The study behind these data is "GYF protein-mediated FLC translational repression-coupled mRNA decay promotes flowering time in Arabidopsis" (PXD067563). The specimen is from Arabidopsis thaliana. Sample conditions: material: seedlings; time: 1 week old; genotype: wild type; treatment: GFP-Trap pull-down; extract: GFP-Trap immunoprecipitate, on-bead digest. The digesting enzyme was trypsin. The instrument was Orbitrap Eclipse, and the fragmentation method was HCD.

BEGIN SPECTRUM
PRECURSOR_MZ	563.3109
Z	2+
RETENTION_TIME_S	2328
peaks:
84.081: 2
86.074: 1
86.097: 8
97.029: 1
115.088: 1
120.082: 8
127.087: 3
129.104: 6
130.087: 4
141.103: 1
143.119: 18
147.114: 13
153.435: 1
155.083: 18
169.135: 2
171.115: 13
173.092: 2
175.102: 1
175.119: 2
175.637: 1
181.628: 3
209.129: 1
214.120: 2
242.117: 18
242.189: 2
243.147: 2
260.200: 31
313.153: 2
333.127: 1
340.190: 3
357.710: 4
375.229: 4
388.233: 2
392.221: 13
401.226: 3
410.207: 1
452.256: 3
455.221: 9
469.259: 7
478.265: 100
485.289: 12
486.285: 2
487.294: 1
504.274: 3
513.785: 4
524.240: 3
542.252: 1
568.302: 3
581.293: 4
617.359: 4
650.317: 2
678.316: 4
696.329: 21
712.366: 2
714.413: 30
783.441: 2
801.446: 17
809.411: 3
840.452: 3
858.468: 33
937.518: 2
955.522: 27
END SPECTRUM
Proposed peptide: VAPGSPLEDIK
Conf.: confident
Runners-up: none found
Calculated monoisotopic mass: 1124.6077 Da
Mass error: -0.4 ppm
Matched intensity: 82%
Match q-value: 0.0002
Species: Arabidopsis thaliana
Observed mass: 1124.607 Da
Fragment ions: y9++ (478.27), y8+ (858.47), y2+ (260.20), y6+ (714.41), y9+ (955.52), internal PG (155.08), a2+ (143.12), internal PGS (242.12), y7+ (801.45), y1+ (147.11), b2+ (171.12), y7-H2O++ (392.22), internal PLED (455.22), imm L/I (86.10), y9-H2O++ (469.26), y1-H2O+ (129.10), y3+ (375.23), y1-NH3+ (130.09), y5+ (617.36), y10++ (513.79), y6++ (357.71), y4+ (504.27), y7++ (401.23), internal PGSPL (452.26), internal PLE (340.19), internal PG-CO (127.09), internal PLEDI (568.30), y8-H2O+ (840.45), y2-H2O+ (242.19), imm K-NH3 (84.08), y9-H2O+ (937.52), y7-H2O+ (783.44), internal APGS (313.15)